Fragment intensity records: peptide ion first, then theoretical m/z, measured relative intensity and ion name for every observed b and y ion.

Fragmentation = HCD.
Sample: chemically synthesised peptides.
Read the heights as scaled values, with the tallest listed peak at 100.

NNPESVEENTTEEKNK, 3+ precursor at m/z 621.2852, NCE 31
147.1128;8 [y1]
229.0931;24 [b2]
261.1557;7 [y2]
389.2507;3 [y3]
518.2933;5 [y4]
546.7620;4 [y9++]
611.2833;16 [y10++]
647.3359;6 [y5]
660.8175;8 [y11++]
704.3336;27 [y12++]
748.3835;7 [y6]
768.8549;12 [y13++]
817.3812;100 [y14++]
849.4312;6 [y7]
963.4742;7 [y8]
1092.5167;3 [y9]
1221.5593;8 [y10]
1407.6598;6 [y12]

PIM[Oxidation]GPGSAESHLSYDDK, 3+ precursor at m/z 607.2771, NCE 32
147.1128;41 [y1]
211.1441;67 [b2]
262.1397;100 [y2]
358.1795;48 [b3]
377.1667;19 [y3]
415.2010;8 [b4]
439.2061;13 [y7++]
482.7222;19 [y8++]
540.2300;16 [y4]
540.7426;17 [b11++]
582.7620;3 [y10++]
597.2846;8 [b12++]
626.2780;9 [y11++]
627.2620;53 [y5]
640.8006;3 [b13++]
654.7888;8 [y12++]
656.3073;7 [b7]
703.3151;65 [y13++]
722.3323;27 [b14++]
727.3444;10 [b8]
731.8259;71 [y14++]
740.3461;38 [y6]
779.8458;19 [b15++]
805.3436;50 [y15++]
856.3869;9 [b9]
861.8856;10 [y16++]
877.4050;19 [y7]
943.4189;7 [b10]
964.4371;26 [y8]
1093.4796;11 [y9]
1164.5167;10 [y10]
1251.5488;4 [y11]
1308.5702;7 [y12]
1405.6230;3 [y13]

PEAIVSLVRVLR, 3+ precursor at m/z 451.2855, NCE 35
175.1190;14 [y1]
227.1026;17 [b2]
288.2030;1 [y2]
298.1397;9 [b3]
378.2661;1 [y6++]
387.2714;2 [y3]
411.2238;2 [b4]
421.7822;7 [y7++]
471.3164;21 [y8++]
527.8584;19 [y9++]
563.3770;100 [y10++]
627.8983;94 [y11++]
755.5250;1 [y6]
842.5571;2 [y7]
941.6255;2 [y8]

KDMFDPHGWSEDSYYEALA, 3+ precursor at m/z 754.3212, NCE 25
203.1390;29 [y2]
274.1761;4 [y3]
566.2820;9 [y5]
637.2650;22 [b5]
766.8091;10 [b13++]
848.3408;79 [b14++]
929.8725;34 [b15++]
994.3938;55 [b16++]
1029.9124;100 [b17++]

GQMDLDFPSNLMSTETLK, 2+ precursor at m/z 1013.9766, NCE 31
147.1128;5 [y1]
186.0873;59 [b2]
260.1969;4 [y2]
317.1278;7 [b3]
361.2445;8 [y3]
432.1548;13 [b4]
490.2871;7 [y4]
545.2388;7 [b5]
591.3348;12 [y5]
610.8132;5 [y11++]
660.2657;6 [b6]
678.3668;26 [y6]
684.3474;3 [y12++]
807.3342;7 [b7]
809.4073;19 [y7]
922.4914;8 [y8]
1036.5343;6 [y9]
1123.5664;9 [y10]
1220.6191;100 [y11]
1367.6875;24 [y12]
1482.7145;18 [y13]
1595.7986;6 [y14]
1710.8254;4 [y15]
1841.8660;1 [y16]

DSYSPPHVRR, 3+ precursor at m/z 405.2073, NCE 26
175.1190;4 [y1]
203.0663;10 [b2]
215.6479;1 [y3++]
284.1773;1 [y4++]
332.7037;6 [y5++]
366.1296;2 [b3]
381.2301;54 [y6++]
424.7461;100 [y7++]
430.2885;1 [y3]
453.1616;1 [b4]
506.2778;92 [y8++]
549.7938;7 [y9++]
567.3474;1 [y4]
664.4001;2 [y5]
761.4529;1 [y6]

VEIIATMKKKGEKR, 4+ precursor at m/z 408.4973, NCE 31
175.1190;28 [y1]
229.1183;15 [b2]
303.2139;15 [y2]
309.1901;3 [y5++]
335.5393;1 [y8+++]
369.2219;3 [y9+++]
373.2376;2 [y6++]
392.9009;8 [y10+++]
430.5956;12 [y11+++]
432.2565;2 [y3]
437.2851;8 [y7++]
468.2903;5 [y12+++]
489.2780;16 [y4]
502.8053;14 [y8++]
553.3292;32 [y9++]
588.8477;100 [y10++]
617.3729;12 [y5]
645.3897;54 [y11++]
701.9318;1 [y12++]
745.4679;10 [y6]
873.5629;3 [y7]
1004.6033;2 [y8]

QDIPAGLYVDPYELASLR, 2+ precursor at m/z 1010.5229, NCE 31
175.1190;8 [y1]
244.0928;51 [b2]
288.2030;3 [y2]
357.1768;27 [b3]
375.2350;4 [y3]
446.2722;4 [y4]
454.2296;3 [b4]
559.3562;7 [y5]
582.2882;4 [b6]
695.3723;3 [b7]
832.4381;4 [y15++]
948.5149;100 [y8]
1063.5419;35 [y9]
1162.6102;23 [y10]
1325.6736;32 [y11]
1495.7792;9 [y13]
1566.8163;5 [y14]
1663.8690;35 [y15]

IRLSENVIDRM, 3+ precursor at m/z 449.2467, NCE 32
150.0583;10 [y1]
270.1924;8 [b2]
306.1594;29 [y2]
421.1864;74 [y3]
470.3085;15 [b4]
534.2704;100 [y4]
599.3511;42 [b5]
633.3389;13 [y5]
713.3940;99 [b6]
812.4625;13 [b7]

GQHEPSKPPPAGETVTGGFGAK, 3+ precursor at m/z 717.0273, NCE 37
147.1128;28 [y1]
186.0873;18 [b2]
218.1499;16 [y2]
240.1343;3 [y5++]
275.1714;33 [y3]
323.1462;96 [b3]
422.2398;11 [y4]
431.2143;14 [b8++]
452.1888;94 [b4]
479.2613;17 [y5]
479.7407;8 [b9++]
528.2671;2 [b10++]
536.2827;31 [y6]
596.3038;27 [y13++]
636.2736;2 [b6]
637.3304;57 [y7]
644.8303;100 [y14++]
656.8177;3 [b13++]
693.3566;61 [y15++]
736.3988;18 [y8]
757.4041;4 [y16++]
764.3686;7 [b7]
837.4465;24 [y9]
849.4465;8 [y18++]
861.4213;5 [b8]
966.4891;7 [y10]
1023.5106;24 [y11]
1094.5476;21 [y12]
1191.6005;53 [y13]
1288.6532;39 [y14]
1385.7059;31 [y15]

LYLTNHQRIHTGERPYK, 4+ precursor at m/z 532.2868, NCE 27
147.1128;2 [y1]
277.1547;11 [b2]
407.2289;1 [y3]
425.7245;1 [y7++]
426.2352;1 [b10+++]
462.2530;1 [y11+++]
494.2540;1 [y8++]
507.9393;2 [y12+++]
545.9536;4 [y13+++]
573.9728;4 [b14+++]
579.6362;21 [y14+++]
605.3293;1 [b5]
617.3309;100 [y15+++]
660.6782;1 [b16+++]
671.6853;46 [y16+++]
692.8759;2 [y11++]
749.3940;2 [y6]
761.4053;1 [y12++]
818.4268;2 [y13++]
850.4418;2 [y7]
860.4555;1 [b14++]
868.9506;3 [y14++]
987.5007;1 [y8]

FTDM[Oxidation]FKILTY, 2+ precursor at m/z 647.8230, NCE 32
182.0812;79 [y1]
249.1234;27 [b2]
283.1288;100 [y2]
364.1503;12 [b3]
393.6782;2 [b6++]
396.2129;3 [y3]
450.2202;3 [b7++]
506.7622;2 [b8++]
511.1857;21 [b4]
523.7650;1 [y8++]
557.2861;3 [b9++]
574.2888;2 [y9++]
637.3920;14 [y5]
658.2542;18 [b5]
784.4603;16 [y6]
786.3491;16 [b6]
899.4332;41 [b7]
931.4957;9 [y7]
1012.5172;23 [b8]
1046.5227;17 [y8]
1113.5649;6 [b9]
1147.5704;6 [y9]

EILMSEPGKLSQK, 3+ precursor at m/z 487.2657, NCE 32
147.1128;9 [y1]
238.1474;1 [y4++]
243.1339;13 [b2]
275.1714;2 [y2]
302.1949;1 [y5++]
330.7056;1 [y6++]
356.2180;1 [b3]
362.2034;9 [y3]
379.2320;100 [y7++]
443.7533;3 [y8++]
475.2875;9 [y4]
487.2693;37 [y9++]
552.7896;45 [y10++]
574.2905;1 [b5]
603.3824;3 [y5]
609.3315;16 [y11++]
660.4039;8 [y6]
757.4567;74 [y7]
886.4993;4 [y8]
973.5313;19 [y9]
1104.5718;2 [y10]